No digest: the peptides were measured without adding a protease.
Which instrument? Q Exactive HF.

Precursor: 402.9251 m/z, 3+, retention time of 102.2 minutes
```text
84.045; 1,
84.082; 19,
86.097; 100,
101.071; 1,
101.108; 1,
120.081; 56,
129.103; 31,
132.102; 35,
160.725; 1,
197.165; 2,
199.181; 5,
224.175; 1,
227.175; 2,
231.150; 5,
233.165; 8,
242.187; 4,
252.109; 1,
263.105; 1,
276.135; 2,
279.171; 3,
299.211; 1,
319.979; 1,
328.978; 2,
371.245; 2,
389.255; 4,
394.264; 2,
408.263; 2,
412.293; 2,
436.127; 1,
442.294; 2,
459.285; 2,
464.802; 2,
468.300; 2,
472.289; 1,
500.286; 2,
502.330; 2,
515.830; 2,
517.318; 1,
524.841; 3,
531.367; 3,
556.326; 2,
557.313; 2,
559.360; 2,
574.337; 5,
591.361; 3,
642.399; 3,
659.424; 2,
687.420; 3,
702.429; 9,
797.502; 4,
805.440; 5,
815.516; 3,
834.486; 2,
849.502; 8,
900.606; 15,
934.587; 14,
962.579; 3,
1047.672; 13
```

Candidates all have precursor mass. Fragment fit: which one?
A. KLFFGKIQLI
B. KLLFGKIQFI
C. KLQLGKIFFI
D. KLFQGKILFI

It is D, KLFQGKILFI.

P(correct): 0.99
Assigned peaks: {"y(1)": 132.102, "y(2)": 279.171, "b(2)": 242.187, "b(3)": 389.255, "b(4)": 517.318, "b(5)": 574.337, "b(6)": 702.429, "b(7)": 815.516, "b(7)++": 408.263, "b(8)++": 464.802, "b(2)-H2O": 224.175, "b(3)-H2O": 371.245, "b(4)-NH3": 500.286, "b(5)-H2O": 556.326, "b(5)-NH3": 557.313, "b(7)-H2O": 797.502, "a(1)": 101.108, "int. IL-CO": 199.181, "int. IL": 227.175, "int. FQ": 276.135, "int. GKI": 299.211, "int. GKIL": 412.293, "imm Q-NH3": 84.045, "imm K-NH3": 84.082, "imm L/I": 86.097, "imm Q": 101.071, "imm F": 120.081}